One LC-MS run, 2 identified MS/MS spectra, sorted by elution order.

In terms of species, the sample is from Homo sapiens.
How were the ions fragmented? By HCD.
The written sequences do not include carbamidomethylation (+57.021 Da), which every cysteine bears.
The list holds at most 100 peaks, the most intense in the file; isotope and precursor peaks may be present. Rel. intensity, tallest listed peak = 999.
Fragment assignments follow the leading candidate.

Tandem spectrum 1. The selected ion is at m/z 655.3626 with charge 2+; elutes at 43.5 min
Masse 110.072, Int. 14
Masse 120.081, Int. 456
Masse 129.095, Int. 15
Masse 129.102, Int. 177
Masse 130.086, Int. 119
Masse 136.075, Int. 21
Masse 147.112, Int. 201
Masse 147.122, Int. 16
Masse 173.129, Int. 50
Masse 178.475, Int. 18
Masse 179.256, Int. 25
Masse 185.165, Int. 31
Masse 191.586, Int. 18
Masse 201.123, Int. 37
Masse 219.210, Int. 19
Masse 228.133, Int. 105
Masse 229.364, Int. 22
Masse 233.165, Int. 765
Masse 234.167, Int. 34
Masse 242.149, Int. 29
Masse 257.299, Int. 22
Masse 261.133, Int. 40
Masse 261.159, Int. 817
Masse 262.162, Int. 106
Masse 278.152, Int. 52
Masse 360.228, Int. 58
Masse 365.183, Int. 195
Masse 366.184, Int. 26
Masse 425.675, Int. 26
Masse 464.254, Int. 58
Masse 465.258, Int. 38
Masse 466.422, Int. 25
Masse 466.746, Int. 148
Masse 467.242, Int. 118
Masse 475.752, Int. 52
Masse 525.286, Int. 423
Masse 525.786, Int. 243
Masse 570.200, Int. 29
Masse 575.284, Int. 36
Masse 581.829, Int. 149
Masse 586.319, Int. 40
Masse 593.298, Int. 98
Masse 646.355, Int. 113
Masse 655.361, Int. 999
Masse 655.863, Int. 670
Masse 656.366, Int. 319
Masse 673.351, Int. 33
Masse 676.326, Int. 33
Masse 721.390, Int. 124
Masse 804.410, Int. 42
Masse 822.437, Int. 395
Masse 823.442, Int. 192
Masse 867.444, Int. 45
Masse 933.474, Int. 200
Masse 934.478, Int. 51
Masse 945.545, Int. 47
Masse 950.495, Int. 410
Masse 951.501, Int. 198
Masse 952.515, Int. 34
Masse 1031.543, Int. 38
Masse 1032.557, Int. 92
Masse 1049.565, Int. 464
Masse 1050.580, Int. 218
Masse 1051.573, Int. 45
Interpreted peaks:
147.112 y1 +K
278.152 y2 +M
365.183 y3 +S
464.254 y4 +V
593.298 y5 +E
721.390 y6 +K
822.437 y7 +T
950.495 y8 +Q
475.752 y8^2+
1049.565 y9 +V
525.286 y9^2+
581.829 y10^2+ +L
261.159 b2 +FL
360.228 b3 +V
945.545 b8
129.102 y1-18
130.086 y1-17
575.284 y5-18
933.474 y8-17
466.746 y8-18^2+
467.242 y8-17^2+
233.165 a2
646.355 precursor-18^2+
655.361 precursor^2+
228.133 VQ internal
120.081 Imm-F
234.167 a2 13C
262.162 b2 13C
366.184 y3 13C
465.258 y4 13C
525.786 y9^2+ 13C
655.863 precursor^2+ 13C
656.366 precursor^2+ 13C2
823.442 y7 13C
934.478 y8-17 13C
951.501 y8 13C
Putative IDs:
#1 FLVQTKEVSMK, 99%
Formula: C59H100N14O17S; Calculated mass: 1308.7112 Da; Intensity explained: 89%

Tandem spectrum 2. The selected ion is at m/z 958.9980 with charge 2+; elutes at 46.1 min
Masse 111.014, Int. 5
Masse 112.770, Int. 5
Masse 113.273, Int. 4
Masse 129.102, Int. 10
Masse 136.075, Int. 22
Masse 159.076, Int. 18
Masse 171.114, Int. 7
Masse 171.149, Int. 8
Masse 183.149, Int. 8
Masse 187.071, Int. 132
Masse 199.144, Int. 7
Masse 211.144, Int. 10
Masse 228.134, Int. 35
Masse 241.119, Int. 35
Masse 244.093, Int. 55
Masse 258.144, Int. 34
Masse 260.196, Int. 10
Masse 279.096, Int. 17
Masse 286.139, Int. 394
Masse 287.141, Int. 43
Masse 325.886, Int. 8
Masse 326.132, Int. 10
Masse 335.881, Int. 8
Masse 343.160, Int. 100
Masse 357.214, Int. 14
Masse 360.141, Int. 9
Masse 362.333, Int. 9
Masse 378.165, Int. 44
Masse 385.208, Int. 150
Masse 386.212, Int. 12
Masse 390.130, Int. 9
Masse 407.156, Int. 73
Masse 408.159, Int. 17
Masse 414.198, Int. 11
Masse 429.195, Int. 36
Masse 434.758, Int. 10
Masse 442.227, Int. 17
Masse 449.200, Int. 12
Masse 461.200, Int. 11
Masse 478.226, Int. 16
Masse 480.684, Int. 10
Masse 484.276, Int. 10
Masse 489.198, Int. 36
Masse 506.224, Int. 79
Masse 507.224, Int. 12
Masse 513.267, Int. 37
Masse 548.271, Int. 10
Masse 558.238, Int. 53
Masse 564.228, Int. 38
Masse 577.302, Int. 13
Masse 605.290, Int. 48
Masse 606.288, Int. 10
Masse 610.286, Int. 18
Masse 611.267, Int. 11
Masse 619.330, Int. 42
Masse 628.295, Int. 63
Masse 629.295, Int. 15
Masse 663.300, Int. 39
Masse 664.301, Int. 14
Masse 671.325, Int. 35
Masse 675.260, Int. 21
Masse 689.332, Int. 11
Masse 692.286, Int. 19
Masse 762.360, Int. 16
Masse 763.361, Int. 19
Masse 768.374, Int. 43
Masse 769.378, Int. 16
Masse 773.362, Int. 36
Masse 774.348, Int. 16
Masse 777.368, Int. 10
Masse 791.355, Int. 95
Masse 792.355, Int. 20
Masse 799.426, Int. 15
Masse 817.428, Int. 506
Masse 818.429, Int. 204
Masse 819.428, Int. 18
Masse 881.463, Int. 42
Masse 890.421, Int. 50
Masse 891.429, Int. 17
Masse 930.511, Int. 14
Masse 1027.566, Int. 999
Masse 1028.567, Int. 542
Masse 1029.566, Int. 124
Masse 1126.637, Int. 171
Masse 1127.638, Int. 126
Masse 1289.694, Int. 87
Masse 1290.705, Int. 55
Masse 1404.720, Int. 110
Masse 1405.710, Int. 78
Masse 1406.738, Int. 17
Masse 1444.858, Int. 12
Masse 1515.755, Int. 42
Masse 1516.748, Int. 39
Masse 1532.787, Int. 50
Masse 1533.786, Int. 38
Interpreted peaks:
260.196 y2 +LK
619.330 y5 +TEE
817.428 y7 +PT
930.511 y8 +I
1027.566 y9 +P
1126.637 y10 +V
1289.694 y11 +Y
1404.720 y12 +D
1532.787 y13 +Q
187.071 b2 +DA
286.139 b3 +V
385.208 b4 +V
513.267 b5 +Q
628.295 b6 +D
791.355 b7 +Y
890.421 b8 +V
129.102 y1-18
799.426 y7-18
1515.755 y13-17
610.286 b6-18
611.267 b6-17
159.076 a2
258.144 a3
357.214 a4
763.361 a7
171.114 AV internal
171.149 VV-28 internal
183.149 PI-28 internal
199.144 VV internal
211.144 PI internal
228.134 VQ internal
244.093 QD internal
279.096 DY internal
343.160 VQD internal
360.141 TEE internal
378.165 DYV internal
407.156 QDY internal
429.195 PTTE internal
442.227 VVQD internal
506.224 VQDY internal
558.238 PTTEE internal
671.325 PTTEEL internal
136.075 Imm-Y
287.141 b3 13C
386.212 b4 13C
408.159 QDY internal 13C
507.224 VQDY internal 13C
629.295 b6 13C
792.355 b7 13C
818.429 y7 13C
819.428 y7 13C2
891.429 b8 13C
1028.567 y9 13C
1029.566 y9 13C2
1127.638 y10 13C
1290.705 y11 13C
1516.748 y13-17 13C
1533.786 y13 13C
Putative IDs:
#1 DAVVQDYVPIPTTEELK, 99%
Formula: C86H137N19O30; Calculated mass: 1915.9779 Da; Intensity explained: 87%